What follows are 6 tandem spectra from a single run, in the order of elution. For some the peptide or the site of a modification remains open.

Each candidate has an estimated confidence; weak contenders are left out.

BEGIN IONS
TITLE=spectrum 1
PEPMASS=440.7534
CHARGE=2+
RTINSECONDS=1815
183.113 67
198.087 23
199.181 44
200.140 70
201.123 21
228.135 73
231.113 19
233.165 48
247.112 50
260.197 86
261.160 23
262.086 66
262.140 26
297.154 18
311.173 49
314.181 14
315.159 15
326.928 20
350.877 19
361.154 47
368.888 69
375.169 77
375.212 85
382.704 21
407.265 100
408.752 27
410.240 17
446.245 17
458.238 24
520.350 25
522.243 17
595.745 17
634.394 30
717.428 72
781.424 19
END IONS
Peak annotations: 260.197 (y(2)+ +LK), 407.265 (y(3)+ +F), 520.350 (y(4)+ +I), 634.394 (y(5)+ +N), 781.424 (y(6)+ +M(+15.99)), 247.112 (b(2)+ +VM(+15.99)), 361.154 (b(3)+ +N), 717.428 (y(6)-CH4SO+), 382.704 (y(6)-NH3++), 183.113 (b(2)-CH4SO+), 297.154 (b(3)-CH4SO+), 410.240 (b(4)-CH4SO+), 408.752 (parent-CH4SO++), 375.169 (M(+15.99)NI internal), 522.243 (M(+15.99)NIF internal)
Likeliest peptide: VM(+15.99)NIFLK
Conf.: 99%
Competing matches: -
Intensity explained: 48%

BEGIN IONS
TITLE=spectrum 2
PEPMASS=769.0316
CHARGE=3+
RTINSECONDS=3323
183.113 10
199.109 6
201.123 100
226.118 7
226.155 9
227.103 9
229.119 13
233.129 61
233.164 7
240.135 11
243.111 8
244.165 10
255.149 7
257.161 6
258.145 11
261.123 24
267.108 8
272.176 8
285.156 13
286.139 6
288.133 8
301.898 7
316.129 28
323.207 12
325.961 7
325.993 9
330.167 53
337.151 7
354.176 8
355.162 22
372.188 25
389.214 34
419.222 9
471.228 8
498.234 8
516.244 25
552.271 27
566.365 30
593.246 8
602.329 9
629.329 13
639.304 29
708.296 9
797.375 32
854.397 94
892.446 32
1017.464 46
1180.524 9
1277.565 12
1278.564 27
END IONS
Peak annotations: 389.214 (y(3)+ +NQK), 552.271 (y(4)+ +Y), 639.304 (y(5)+ +S), 797.375 (y(7)+ +GT), 854.397 (y(8)+ +G), 1017.464 (y(9)+ +Y), 1180.524 (y(10)+ +Y), 1277.565 (y(11)+ +P), 201.123 (b(2)+ +SL), 330.167 (b(3)+ +E), 516.244 (b(4)+ +W), 629.329 (b(5)+ +I), 257.161 (y(2)-H2O+), 258.145 (y(2)-NH3+), 372.188 (y(3)-NH3+), 183.113 (b(2)-H2O+), 498.234 (b(4)-H2O+), 229.119 (ID internal), 233.129 (PY-CO internal), 243.111 (NQ internal), 261.123 (PY internal), 285.156 (IGN internal), 288.133 (EW-CO internal), 316.129 (EW internal)
Likeliest peptide: SLEWIGNIDPYYGGTSYNQK
Conf.: 99%
Competing matches: -
Intensity explained: 70%

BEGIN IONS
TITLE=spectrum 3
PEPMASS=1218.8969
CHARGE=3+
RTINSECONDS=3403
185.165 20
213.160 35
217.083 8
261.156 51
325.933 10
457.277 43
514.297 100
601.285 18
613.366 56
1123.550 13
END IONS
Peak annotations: 261.156 (y(2)+ +NK), 514.297 (y(5)+ +GPV), 613.366 (y(6)+ +V), 213.160 (b(2)+ +VI), 457.277 (b(4)+ +FP), 1123.550 (b(10)+), 185.165 (a(2)+), 217.083 (SE internal), 601.285 (PSTSEV internal)
Likeliest peptide: VIFPSTSEVYGM(+15.99)C(+57.02)QDQYFDEDTSNLVVGPVNK
Conf.: 60%
Competing matches: -

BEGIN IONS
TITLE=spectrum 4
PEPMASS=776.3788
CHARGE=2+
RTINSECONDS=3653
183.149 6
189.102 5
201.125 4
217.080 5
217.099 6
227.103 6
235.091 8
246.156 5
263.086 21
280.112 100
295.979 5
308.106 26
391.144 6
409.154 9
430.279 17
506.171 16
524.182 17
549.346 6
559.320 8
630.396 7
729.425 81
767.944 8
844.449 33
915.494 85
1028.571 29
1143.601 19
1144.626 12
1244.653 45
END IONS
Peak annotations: 246.156 (y(2)+ +AR), 430.279 (y(4)+ +AL), 559.320 (y(5)+ +E), 729.425 (y(7)+ +GI), 844.449 (y(8)+ +D), 915.494 (y(9)+ +A), 1028.571 (y(10)+ +I), 1143.601 (y(11)+ +D), 1244.653 (y(12)+ +T), 308.106 (b(2)+ +C(+57.02)F), 409.154 (b(3)+ +T), 524.182 (b(4)+ +D), 391.144 (b(3)-H2O+), 506.171 (b(4)-H2O+), 280.112 (a(2)+), 217.080 (TD internal)
Likeliest peptide: C(+57.02)FTDIADGIEALAR
Conf.: 99%
Competing matches: -
Intensity explained: 84%

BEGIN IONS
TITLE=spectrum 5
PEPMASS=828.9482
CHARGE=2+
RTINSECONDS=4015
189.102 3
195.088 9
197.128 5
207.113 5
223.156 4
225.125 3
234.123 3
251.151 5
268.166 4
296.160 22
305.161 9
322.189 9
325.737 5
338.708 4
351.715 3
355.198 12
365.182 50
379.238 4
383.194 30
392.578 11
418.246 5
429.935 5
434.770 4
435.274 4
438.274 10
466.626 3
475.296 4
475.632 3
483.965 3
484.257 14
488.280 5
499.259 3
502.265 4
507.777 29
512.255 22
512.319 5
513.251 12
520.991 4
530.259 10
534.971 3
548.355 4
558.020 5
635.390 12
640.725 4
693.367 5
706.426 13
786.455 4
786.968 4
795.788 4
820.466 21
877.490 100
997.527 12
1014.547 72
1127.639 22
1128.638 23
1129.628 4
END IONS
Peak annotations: 322.189 (y(2)+ +FR), 435.274 (y(3)+ +L), 548.355 (y(4)+ +L), 635.390 (y(5)+ +S), 706.426 (y(6)+ +A), 820.466 (y(7)+ +N), 877.490 (y(8)+ +G), 1014.547 (y(9)+ +H), 507.777 (y(9)++), 1127.639 (y(10)+ +L), 225.125 (b(2)+ +(-17.03)-QL), 296.160 (b(3)+ +A), 383.194 (b(4)+ +S), 530.259 (b(5)+ +F), 305.161 (y(2)-NH3+), 418.246 (y(3)-NH3+), 997.527 (y(9)-NH3+), 499.259 (y(9)-NH3++), 207.113 (b(2)-H2O+), 365.182 (b(4)-H2O+), 512.255 (b(5)-H2O+), 197.128 (a(2)+), 268.166 (a(3)+), 355.198 (a(4)+), 502.265 (a(5)+), 195.088 (HG internal), 223.156 (LH-CO internal), 251.151 (LH internal), 1128.638 (y(10)+ 13C)
Likeliest peptide: (-17.03)-QLASFLHGNASLLFR
Conf.: 99%
Competing matches: -
Intensity explained: 79% | Organism: Homo sapiens

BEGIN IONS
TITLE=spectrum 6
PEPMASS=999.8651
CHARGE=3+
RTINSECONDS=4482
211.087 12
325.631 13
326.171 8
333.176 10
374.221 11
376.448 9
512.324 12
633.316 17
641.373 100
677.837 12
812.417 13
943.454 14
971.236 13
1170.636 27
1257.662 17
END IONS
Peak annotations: 374.221 (y(4)+), 641.373 (y(7)+ +GPI), 1170.636 (y(12)+), 1257.662 (y(13)+ +S), 812.417 (b(8)+), 943.454 (b(9)+ +M), 677.837 (b(14)-H2O++), 326.171 (PDI internal)
Likeliest peptide: KTDPDIAAMIGTSAALAISGIPFDGPIGAAR
Conf.: 60%
Competing matches: -

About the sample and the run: Proteins were proteolysed with trypsin. MS/MS on Q Exactive, fragmentation by HCD.